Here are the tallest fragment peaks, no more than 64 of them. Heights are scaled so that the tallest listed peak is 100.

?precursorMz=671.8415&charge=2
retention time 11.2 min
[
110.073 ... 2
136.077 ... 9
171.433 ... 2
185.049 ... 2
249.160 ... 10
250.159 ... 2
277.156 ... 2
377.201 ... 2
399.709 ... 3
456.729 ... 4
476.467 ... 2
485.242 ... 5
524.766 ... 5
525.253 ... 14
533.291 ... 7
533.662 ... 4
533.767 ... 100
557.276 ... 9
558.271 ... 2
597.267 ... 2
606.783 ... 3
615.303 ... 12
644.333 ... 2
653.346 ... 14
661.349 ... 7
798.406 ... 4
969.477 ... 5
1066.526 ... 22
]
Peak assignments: 377.201 = y3, 533.291 = y5, 661.349 = y6, 798.406 = y7, 399.709 = y7++, 456.729 = y8++, 969.477 = y9, 485.242 = y9++, 1066.526 = y10, 533.767 = y10++, 615.303 = y11++, 277.156 = b2, 525.253 = y10-NH3++, 606.783 = y11-NH3++, 249.160 = a2, 110.073 = imm H, 136.077 = imm Y
Proposed sequence: LYPGNHQGVMAR [99%]
PTMs: none
Chemical formula: C58H91N19O16S
Intensity explained: 83%
Source protein: 23S rRNA (Guanosine(2251)-2'-O)-methyltransferase RlmB (C3Y92_03130, A0A4P6HQK9)
Position in protein: 57-68
Observed mass: 1341.668 Da

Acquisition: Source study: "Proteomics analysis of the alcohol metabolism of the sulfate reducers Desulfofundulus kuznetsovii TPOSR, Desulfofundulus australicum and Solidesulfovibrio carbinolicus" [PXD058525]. Experimental condition: material: cells; genotype: wild type; treatment: electron donor: ethanol; dose: 20 mM; medium: sulfate basal medium with cobalt and vitamin B12; time: mid-exponential phase. Cleaved with trypsin. How were the spectra acquired? On Orbitrap Exploris 480, using HCD.